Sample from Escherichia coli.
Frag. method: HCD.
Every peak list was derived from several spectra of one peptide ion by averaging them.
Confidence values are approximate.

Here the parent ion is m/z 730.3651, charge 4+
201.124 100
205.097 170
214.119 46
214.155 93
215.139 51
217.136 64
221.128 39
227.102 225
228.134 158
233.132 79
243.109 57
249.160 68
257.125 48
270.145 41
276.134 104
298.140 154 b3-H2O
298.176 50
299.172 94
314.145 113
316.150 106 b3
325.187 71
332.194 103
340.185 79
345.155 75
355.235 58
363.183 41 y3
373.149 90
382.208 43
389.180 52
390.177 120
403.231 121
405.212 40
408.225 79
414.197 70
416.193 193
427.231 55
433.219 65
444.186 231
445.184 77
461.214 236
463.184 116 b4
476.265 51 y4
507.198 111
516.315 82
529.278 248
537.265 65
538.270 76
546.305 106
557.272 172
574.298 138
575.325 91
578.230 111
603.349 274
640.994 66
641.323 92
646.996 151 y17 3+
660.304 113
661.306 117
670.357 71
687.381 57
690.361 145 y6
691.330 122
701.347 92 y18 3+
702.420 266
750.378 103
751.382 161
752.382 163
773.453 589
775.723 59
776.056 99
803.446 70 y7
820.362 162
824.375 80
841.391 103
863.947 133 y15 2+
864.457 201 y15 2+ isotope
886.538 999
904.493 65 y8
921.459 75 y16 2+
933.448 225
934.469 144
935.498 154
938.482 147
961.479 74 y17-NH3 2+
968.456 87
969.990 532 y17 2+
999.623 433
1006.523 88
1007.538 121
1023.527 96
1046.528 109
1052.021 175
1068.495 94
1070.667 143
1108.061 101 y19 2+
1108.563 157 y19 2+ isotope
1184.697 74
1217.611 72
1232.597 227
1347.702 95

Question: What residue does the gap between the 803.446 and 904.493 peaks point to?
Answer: The gap is 101.047, which matches threonine (T), residue mass 101.048.

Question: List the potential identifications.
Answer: DSLM(+15.99)LQLYPDAELRESHTIDVLMGR (confidence 99%)

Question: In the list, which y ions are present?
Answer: y3, y4, y6, y7, y8, y15, y16, y17, y18 and y19.

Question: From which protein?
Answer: Transcriptional regulatory protein PhoP (phoP, P23836), residues 172 to 196.

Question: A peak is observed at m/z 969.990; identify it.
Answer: m/z: 969.990 | Ion: y17 2+ | Description: the last 17 residues (PDAELRESHTIDVLMGR), charge 2+